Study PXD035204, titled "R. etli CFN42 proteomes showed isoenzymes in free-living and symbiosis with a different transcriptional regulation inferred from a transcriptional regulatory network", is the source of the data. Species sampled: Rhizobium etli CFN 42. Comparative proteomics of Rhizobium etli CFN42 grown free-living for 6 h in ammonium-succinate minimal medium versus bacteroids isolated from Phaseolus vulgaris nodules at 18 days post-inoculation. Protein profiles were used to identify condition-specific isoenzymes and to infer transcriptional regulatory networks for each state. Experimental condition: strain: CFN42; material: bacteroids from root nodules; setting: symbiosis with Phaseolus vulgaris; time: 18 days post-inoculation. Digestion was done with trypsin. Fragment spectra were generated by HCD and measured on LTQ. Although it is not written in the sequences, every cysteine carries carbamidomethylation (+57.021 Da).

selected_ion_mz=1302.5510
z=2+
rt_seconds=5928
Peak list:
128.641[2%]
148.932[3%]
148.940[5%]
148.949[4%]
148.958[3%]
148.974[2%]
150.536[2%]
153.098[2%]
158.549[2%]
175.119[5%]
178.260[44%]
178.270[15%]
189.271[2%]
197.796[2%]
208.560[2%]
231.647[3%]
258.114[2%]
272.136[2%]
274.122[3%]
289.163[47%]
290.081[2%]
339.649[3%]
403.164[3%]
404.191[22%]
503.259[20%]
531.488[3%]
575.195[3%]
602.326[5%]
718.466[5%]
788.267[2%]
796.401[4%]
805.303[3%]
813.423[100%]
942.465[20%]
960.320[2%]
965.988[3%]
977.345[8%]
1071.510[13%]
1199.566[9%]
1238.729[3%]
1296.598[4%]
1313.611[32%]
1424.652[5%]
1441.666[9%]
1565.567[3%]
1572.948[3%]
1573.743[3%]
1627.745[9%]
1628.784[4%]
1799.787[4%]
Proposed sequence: LCEGCNAGDWQNQEEPNVVDNR (confidence 99%)
Mods: only the fixed ones; Theoretical neutral mass: 2603.0765 Da; Error: +4.2 ppm; Backbone bonds with an ion: 15 of 21; Protein match: Penicillin-binding protein 1A (mrcA, Q2K9P0); Protein positions: 622-643; Species: Rhizobium etli; Measured neutral mass: 2603.087 Da; Residues the ladder does not order: L1-C2, G4-A7, G8-D9, P16-N17
Annotated peaks:
y1	175.119
y2-NH3	272.136
b2	274.122
y2	289.163
internal CE	290.081
b3	403.164
y3	404.191
y4	503.259
y5	602.326
b7-NH3	788.267
y7-NH3	796.401
b7	805.303
y7	813.423
y8	942.465
b9-NH3	960.320
b9	977.345
y9	1071.510
y10	1199.566
y11	1313.611
y12-NH3	1424.652
y12	1441.666
y13	1627.745
y15	1799.787